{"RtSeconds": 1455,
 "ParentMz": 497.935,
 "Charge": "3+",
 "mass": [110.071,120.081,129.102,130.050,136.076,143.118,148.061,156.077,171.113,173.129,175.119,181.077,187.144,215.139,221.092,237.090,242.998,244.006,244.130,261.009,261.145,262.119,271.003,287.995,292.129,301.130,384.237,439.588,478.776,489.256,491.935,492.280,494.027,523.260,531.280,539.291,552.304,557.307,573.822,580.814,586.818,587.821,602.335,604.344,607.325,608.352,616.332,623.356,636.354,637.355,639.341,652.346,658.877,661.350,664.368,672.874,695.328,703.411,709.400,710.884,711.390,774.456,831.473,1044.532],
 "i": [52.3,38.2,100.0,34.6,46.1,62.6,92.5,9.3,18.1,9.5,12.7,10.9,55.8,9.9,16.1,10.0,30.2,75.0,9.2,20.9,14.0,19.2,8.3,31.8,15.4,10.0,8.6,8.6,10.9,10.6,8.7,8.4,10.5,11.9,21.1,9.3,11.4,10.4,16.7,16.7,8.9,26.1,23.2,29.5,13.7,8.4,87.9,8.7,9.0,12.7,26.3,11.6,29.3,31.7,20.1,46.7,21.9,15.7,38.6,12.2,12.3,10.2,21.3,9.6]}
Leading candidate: AVGRPLDKHEGALE
ID confidence: very high
Mods: none | Formula: C64H106N20O21 | Intensity explained: 39% | Cleavages seen: 8 of 13 | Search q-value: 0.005 | Organism: Homo sapiens | Neutral mass: 1490.783 Da
Fragment annotation:
* 110.071 = Imm-H
* 130.050 = y1-H2O
* 143.118 = a2
* 148.061 = y1
* 171.113 = b2
* 261.145 = y2
* 384.237 = b4
* 478.776 = b9-H2O^2+
* 491.935 = precursor-H2O^3+
* 552.304 = b10^2+
* 580.814 = b11^2+
* 607.325 = b12-H2O^2+
* 616.332 = b12^2+
* 652.346 = y12-H2O^2+
* 661.350 = y12^2+
* 672.874 = b13^2+
* 709.400 = b7
* 710.884 = y13^2+
* 711.390 = y13^2+ M+1

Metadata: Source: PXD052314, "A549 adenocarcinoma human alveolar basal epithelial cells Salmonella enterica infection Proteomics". Organisms in this study: Escherichia coli and Homo sapiens. Recorded for this sample: strain: A549; material: cells. The samples were not digested with a protease. The fragmentation method was HCD, and the measurements were made on Orbitrap Exploris 480.